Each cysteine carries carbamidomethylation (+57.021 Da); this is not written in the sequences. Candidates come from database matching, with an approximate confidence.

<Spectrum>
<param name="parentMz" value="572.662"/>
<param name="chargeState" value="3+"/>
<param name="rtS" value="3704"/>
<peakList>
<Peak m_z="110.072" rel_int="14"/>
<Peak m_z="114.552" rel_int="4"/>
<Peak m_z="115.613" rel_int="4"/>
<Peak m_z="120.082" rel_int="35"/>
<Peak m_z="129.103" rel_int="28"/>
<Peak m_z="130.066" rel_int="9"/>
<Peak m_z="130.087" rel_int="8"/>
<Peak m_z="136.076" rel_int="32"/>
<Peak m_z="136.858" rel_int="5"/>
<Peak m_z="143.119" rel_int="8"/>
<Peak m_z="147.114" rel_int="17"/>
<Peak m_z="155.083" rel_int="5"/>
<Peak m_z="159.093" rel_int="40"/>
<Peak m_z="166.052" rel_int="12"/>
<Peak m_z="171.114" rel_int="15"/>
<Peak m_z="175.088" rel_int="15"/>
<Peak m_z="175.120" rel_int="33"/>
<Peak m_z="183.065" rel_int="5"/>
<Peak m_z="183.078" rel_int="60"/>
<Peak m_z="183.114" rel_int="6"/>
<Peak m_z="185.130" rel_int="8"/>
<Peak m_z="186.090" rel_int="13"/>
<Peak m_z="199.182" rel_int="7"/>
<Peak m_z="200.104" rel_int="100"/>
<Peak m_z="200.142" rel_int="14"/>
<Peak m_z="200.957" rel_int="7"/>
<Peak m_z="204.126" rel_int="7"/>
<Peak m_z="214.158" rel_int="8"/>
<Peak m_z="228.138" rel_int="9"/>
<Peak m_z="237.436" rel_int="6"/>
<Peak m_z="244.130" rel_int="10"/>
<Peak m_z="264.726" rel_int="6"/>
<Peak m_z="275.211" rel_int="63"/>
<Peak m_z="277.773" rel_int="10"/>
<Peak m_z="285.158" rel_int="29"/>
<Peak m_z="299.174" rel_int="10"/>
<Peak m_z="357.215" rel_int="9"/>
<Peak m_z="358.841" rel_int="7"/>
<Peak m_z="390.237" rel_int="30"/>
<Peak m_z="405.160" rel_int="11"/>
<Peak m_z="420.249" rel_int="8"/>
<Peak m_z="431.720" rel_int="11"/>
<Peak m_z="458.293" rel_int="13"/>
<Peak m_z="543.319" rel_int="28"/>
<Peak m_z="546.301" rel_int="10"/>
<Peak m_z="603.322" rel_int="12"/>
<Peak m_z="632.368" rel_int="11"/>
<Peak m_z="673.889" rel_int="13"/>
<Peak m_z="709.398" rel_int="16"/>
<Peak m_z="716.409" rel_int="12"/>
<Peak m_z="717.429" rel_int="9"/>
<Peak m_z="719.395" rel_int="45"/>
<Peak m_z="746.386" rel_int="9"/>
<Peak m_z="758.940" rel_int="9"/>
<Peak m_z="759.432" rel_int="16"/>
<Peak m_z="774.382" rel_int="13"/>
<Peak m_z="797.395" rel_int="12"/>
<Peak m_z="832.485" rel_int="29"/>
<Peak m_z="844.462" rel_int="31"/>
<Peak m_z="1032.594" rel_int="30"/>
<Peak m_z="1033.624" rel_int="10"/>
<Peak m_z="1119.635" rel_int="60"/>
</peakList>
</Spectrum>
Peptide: AQVANLSSLLSELN[Deamidated]KK (prob. 99%)
Matched intensity: 56%
Cleavages seen: 11 of 15
Protein: Angiopoietin-related protein 7 (ANGPTL7, O43827)
Annotated peaks: b2 200.104 | y2 275.211 | b2-17 183.078 | y10 1119.635 | y6 719.395 | y9 1032.594 | y3 390.237 | VAN internal 285.158 | y7 832.485 | y1-18 129.103 | y1 147.114 | y13^2+ 709.398 | VA internal 171.114 | QV-28 internal 200.142 | y12^2+ 673.889 | AN internal 186.090 | y5 632.368 | N[Deamidated]K internal 244.130 | b3 299.174 | QV internal 228.138 | LN[Deamidated]K internal 357.215 | y14^2+ 758.940 | VA-28 internal 143.119 | y1-17 130.087

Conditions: The sample is from Homo sapiens. Protein digestion was performed with trypsin. Fragmentation type: HCD.